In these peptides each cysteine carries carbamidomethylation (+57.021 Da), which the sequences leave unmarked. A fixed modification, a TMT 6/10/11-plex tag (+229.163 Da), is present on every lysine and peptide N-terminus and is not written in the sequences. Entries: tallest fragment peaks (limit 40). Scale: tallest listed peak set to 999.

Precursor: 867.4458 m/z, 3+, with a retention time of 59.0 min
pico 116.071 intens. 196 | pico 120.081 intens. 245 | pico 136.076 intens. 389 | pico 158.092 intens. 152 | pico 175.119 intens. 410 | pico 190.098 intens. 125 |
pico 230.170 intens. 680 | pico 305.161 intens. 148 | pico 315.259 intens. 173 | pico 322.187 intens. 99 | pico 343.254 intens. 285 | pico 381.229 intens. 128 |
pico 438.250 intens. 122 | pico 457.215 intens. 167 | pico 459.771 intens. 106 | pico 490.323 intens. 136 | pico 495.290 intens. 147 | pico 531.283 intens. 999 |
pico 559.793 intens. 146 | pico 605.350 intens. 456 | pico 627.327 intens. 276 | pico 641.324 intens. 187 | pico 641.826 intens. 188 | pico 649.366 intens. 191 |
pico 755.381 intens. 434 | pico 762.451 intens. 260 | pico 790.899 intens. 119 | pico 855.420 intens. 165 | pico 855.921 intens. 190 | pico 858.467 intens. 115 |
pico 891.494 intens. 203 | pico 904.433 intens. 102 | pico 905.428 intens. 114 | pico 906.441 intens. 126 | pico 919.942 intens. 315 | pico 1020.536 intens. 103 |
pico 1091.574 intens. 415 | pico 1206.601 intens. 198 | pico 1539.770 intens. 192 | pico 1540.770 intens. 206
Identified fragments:
175.119	y1
322.187	y2
649.366	y5
762.451	y6
891.494	y7
1020.536	y8
1091.574	y9
1206.601	y10
1539.770	y13
343.254	b1
490.323	b2
605.350	b3
381.229	b4++
438.250	b5++
531.283	b7++
559.793	b8++
641.324	b9++
755.381	b11++
790.899	b12++
855.420	b13++
919.942	b14++
158.092	y1-NH3
305.161	y2-NH3
858.467	b5-NH3
315.259	a1
457.215	int DRNA
120.081	imm(F)
136.076	imm(Y)
230.170	tag ion
641.826	b9++ isotope
855.921	b13++ isotope
1540.770	y13 isotope
Matches:
1. IFDRNADGYIDAEELAE(+14.02)IFR (confidence 85%)
Modifications: methylation on E17
Formula: C114[13C]4H179N28[15N]O37
Theoretical neutral mass: 2599.3121 Da
Error: +1.3 ppm
Explained intensity: 87%
Cleavages seen: 16 of 19
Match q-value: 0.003
Source protein: Troponin C, skeletal muscle (Tnnc2, P20801)
Protein positions: 102-121
Protein's organism: Mus musculus
Measured neutral mass: 2599.316 Da

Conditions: The analysed material came from Mus musculus. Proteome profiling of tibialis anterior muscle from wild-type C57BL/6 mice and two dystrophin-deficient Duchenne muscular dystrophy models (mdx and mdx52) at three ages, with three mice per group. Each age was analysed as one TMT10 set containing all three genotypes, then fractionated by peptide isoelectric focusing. The sample: strain: C57BL/6 background; material: tibialis anterior muscle; health: mixed: healthy and Duchenne muscular dystrophy models; time: 80 weeks of age; multiplexed genotypes: wild type, mdx, mdx52 (3 mice each); fraction: IEF fraction 21. The peptides result from digestion with trypsin. Setup: Q Exactive, HCD.